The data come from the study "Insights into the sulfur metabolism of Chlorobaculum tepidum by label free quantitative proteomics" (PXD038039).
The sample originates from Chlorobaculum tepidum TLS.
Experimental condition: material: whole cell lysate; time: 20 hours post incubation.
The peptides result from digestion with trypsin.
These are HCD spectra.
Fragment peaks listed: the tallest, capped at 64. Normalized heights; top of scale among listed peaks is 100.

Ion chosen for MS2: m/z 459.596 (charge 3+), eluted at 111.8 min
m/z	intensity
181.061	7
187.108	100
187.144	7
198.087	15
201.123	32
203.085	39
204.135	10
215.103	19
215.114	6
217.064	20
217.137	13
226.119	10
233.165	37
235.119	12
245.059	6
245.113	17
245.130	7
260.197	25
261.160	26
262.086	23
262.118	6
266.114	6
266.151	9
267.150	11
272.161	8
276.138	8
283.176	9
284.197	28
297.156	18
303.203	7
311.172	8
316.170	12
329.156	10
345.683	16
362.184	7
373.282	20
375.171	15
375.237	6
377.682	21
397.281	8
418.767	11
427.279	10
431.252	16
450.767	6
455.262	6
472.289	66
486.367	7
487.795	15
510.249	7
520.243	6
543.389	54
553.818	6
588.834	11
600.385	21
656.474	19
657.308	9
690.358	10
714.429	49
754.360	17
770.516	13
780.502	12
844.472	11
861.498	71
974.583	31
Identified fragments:
  375.237 y(3)
  472.289 y(4)
  600.385 y(5)
  714.429 y(6)
  861.498 y(7)
  431.252 y(7)^2+
  974.583 y(8)
  487.795 y(8)^2+
  588.834 y(10)^2+
  201.123 b(2)
  272.161 b(3)
  455.262 y(4)-NH3
  844.472 y(7)-NH3
  316.170 int(AMI)
Best candidate: TVAMIFNKPSLR (confidence 99%)
Modified residues: none
Formula: C62H105N17O16S
Calculated monoisotopic mass: 1375.7646 Da
Intensity explained: 31%
Source protein: Ornithine carbamoyltransferase (argF, Q8KDE2)
Protein's organism: Chlorobaculum tepidum
Observed mass: 1375.766 Da
Stretches of unproven order: T1-V2, S10-R12
Looks chimeric with: M(+15.99)NIGILLK (2+), giving y(2) 260.197, b(2) 262.086, y(3) 373.282, b(3) 375.171, y(4) 486.367, y(5) 543.389, y(6) 656.474, y(7) 770.516